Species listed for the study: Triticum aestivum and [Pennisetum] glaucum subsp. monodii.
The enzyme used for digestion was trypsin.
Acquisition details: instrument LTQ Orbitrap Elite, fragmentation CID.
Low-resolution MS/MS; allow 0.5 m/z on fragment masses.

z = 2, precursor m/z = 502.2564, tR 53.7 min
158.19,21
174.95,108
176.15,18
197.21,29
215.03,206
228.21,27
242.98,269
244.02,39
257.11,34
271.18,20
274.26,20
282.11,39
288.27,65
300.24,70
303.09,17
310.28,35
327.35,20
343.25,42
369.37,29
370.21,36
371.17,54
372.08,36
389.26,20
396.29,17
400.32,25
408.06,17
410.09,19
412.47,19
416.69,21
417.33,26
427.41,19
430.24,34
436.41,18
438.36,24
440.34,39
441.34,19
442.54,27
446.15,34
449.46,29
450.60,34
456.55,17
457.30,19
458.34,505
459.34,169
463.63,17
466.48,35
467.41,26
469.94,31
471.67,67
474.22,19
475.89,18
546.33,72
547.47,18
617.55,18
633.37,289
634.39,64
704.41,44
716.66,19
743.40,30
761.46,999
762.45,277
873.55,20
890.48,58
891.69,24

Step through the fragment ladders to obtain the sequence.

For the precursor at m/z 502.2564 in charge state 2+, the neutral mass is 1002.498 Da.

y fragments, read from the C-terminus, starting with one water and one proton (19.018):
y2 288.27: +269.25 = perhaps L/I + R (order unknown)
y3 417.33: +129.06 = E
y4 546.33: +129.00 = E
y5 633.37: +87.04 = S
y6 704.41: +71.04 = A
y7 761.46: +57.05 = G
y8 890.48: +129.02 = E
Last y ion to MH+: 113.03 = L/I

In the b series, reading runs from the N-terminus and begins at a proton (1.007):
b(n) 300.24: +299.23 = perhaps L/I + W (order unknown)
b(n) 371.17: +70.93 = A
b(n) 458.34: +87.17 = S

So far the sequence reads LEGASEE[gap 269.25], with masses in place of the unread parts. Mass does not tell L from I, so L stands for either.

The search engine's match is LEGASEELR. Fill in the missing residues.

LR accounts for the 269.25 gap (calc. 269.185).
Peptide mass: 1002.498 Da (calculated).

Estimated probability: 99%
Explained peaks: y1-NH3 at 158.19, a2 at 215.03, b3-H2O at 282.11, y2 at 288.27, b3 at 300.24, a4 at 343.25, b4 at 371.17, y3-NH3 at 400.32, y3 at 417.33, a5 at 430.24, b5-H2O at 440.34, b5 at 458.34, b5 M+1 at 459.34, y4 at 546.33, y4 M+1 at 547.47, y5 at 633.37, y5 M+1 at 634.39, y6 at 704.41, y7-H2O at 743.40, y7 at 761.46, y7 M+1 at 762.45, y8 at 890.48